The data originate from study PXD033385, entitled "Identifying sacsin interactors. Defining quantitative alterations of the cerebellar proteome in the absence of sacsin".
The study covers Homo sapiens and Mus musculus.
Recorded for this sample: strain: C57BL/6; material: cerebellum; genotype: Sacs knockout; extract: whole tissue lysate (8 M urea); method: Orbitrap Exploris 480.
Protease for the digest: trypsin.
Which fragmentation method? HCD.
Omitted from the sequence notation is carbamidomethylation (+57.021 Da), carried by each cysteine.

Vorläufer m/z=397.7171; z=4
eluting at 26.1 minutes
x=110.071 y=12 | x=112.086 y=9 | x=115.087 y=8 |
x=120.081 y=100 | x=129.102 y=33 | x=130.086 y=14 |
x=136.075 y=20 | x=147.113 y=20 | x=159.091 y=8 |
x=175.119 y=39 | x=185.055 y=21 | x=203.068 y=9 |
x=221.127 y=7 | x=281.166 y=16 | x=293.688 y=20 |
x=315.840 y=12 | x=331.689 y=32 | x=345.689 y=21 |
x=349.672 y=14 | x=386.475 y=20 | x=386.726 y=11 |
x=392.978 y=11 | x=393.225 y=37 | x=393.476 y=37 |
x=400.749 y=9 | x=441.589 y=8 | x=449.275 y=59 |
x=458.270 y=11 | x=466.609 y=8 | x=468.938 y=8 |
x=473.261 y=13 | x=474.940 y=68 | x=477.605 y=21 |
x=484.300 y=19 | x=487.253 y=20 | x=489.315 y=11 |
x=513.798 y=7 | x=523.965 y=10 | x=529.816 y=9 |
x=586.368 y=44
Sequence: DDNGKPYVLPSVRK 0.90
Mods: none
Formula: C70H114N20O22
Monoisotopic mass: 1586.8417 Da
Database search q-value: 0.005
Neutral mass: 1586.839 Da
Interpreted peaks:
m/z 586.368: y5
m/z 129.102: y1-H2O
m/z 136.075: imm Y
m/z 147.113: y1
m/z 293.688: y5²⁺
m/z 130.086: y1-NH3
m/z 489.315: y4
m/z 112.086: imm R-NH3
m/z 203.068: a2